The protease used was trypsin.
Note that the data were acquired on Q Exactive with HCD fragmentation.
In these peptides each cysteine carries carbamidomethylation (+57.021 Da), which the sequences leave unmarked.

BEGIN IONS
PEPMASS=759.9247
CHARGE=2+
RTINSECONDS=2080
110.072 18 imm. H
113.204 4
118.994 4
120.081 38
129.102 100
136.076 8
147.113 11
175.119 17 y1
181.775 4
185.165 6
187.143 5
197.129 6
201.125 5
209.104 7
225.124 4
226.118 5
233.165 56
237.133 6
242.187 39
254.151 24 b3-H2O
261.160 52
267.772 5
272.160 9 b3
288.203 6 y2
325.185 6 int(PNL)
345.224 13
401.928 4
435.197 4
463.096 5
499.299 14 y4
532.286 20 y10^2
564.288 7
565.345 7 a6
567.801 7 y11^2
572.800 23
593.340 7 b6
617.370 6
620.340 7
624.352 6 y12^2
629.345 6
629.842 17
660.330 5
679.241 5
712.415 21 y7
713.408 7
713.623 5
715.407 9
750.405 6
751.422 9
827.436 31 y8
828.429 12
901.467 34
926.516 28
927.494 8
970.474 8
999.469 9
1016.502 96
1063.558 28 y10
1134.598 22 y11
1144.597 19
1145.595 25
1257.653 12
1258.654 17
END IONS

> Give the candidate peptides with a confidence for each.
GTILAHVDGGVPNLR - secure

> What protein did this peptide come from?
Glucose-6-phosphate isomerase (pgi, B0MH85, Anaerostipes caccae), residues 368 to 382.